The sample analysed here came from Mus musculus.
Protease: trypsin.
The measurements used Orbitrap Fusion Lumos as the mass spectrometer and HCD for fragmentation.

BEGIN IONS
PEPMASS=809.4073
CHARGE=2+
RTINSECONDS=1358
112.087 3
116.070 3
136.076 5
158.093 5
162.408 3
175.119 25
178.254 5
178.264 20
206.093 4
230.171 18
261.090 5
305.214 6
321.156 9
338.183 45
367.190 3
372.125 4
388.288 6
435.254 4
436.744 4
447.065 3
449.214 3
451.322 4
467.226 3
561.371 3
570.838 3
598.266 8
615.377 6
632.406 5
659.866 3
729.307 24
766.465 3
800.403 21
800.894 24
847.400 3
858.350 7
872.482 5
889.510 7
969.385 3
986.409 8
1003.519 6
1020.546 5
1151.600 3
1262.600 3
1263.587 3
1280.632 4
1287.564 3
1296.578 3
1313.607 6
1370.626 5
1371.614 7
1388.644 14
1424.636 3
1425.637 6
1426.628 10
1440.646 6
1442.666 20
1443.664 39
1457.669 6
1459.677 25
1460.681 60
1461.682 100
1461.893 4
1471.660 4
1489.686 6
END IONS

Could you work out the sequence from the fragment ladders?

The precursor at m/z 809.4073 with charge 2+ has a neutral mass of 1616.800 Da.

y series read C-terminus first; origin at water plus a proton (19.018):
y1 175.119: +156.101 = R
y2 338.183: +163.064 = Y
y3 467.226: +129.043 = E
y4 598.266: +131.040 = M
y5 729.307: +131.041 = M
y6 858.350: +129.043 = E
y7 986.409: +128.059 = Q
Gap between the last y ion and the whole peptide (MH+): 631.40 = an unassigned stretch

b ladder (N-terminus first), start = proton (1.007):
b 632.406: +631.399 = an unassigned stretch
b 889.510: +257.104 = a gap (could be A + W, or E + Q, in either order)
b 1020.546: +131.036 = M
b 1280.632: +260.086 = a gap (could be E + M, in either order)
Subtracting water and the last b ion from MH+: 319.16 = a gap (could be R + Y, in either order)

Together the steps give [631.399 Da]QEMMEYR, with each open stretch written as its mass.

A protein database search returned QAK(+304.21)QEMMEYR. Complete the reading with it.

The gap of 631.399 is QAK(+304.21), calculated 631.398.
Its calculated mass is 1616.798 Da, and the precursor gives 1616.800.

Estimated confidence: very strong, 99%
Assignments: imm. R-NH3 = 112.087; imm. Y = 136.076; y1-NH3 = 158.093; y1 = 175.119; intact tag = 305.214; y2-NH3 = 321.156; y2 = 338.183; b5-NH3 2+ = 436.744; y3-H2O = 449.214; y3 = 467.226; y4 = 598.266; b3-NH3 = 615.377; b3 = 632.406; y5 = 729.307; prec-H2O 2+ = 800.403; prec-NH3 2+ = 800.894; y6 = 858.350; b5-NH3 = 872.482; b5 = 889.510; y7-NH3 = 969.385; y7 = 986.409; b6-NH3 = 1003.519; b6 = 1020.546; b8 = 1280.632